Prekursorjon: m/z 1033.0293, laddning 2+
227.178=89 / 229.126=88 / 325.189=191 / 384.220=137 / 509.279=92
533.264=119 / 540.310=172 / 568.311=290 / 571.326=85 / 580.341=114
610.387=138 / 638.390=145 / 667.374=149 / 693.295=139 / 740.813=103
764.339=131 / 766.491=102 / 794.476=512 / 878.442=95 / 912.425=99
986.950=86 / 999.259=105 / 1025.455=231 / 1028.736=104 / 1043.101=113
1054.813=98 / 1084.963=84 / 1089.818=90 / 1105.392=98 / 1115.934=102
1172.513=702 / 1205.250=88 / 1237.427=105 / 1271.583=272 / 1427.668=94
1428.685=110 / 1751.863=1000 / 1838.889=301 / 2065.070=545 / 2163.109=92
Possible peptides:
#1 LISPNLGVVFFNAC(cam)EAASR - 0.99
Mass error: -1.1 ppm
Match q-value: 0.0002
Order not fixed by the main ion series: P4-L6, G7-V8, F11-N12, E15-R19
Peak assignments:
227.178=89 b2 / 229.126=88 ? / 325.189=191 int PNL / 384.220=137 ? / 509.279=92 ?
533.264=119 y5 / 540.310=172 ? / 568.311=290 ? / 571.326=85 ? / 580.341=114 int PNLGVV
610.387=138 ? / 638.390=145 b6 / 667.374=149 ? / 693.295=139 y6 / 740.813=103 ?
764.339=131 y7 / 766.491=102 ? / 794.476=512 b8 / 878.442=95 ? / 912.425=99 ?
986.950=86 ? / 999.259=105 ? / 1025.455=231 y9 / 1028.736=104 ? / 1043.101=113 ?
1054.813=98 ? / 1084.963=84 ? / 1089.818=90 ? / 1105.392=98 ? / 1115.934=102 ?
1172.513=702 y10 / 1205.250=88 ? / 1237.427=105 ? / 1271.583=272 y11 / 1427.668=94 y13
1428.685=110 ? / 1751.863=1000 y16 / 1838.889=301 y17 / 2065.070=545 ? / 2163.109=92 ?

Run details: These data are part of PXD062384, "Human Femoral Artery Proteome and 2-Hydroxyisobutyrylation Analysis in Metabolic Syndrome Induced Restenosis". Source species: Homo sapiens. The digesting enzyme was trypsin. The peptides were measured on timsTOF Pro. The software merged each recognised isotope cluster into one peak at charge 1.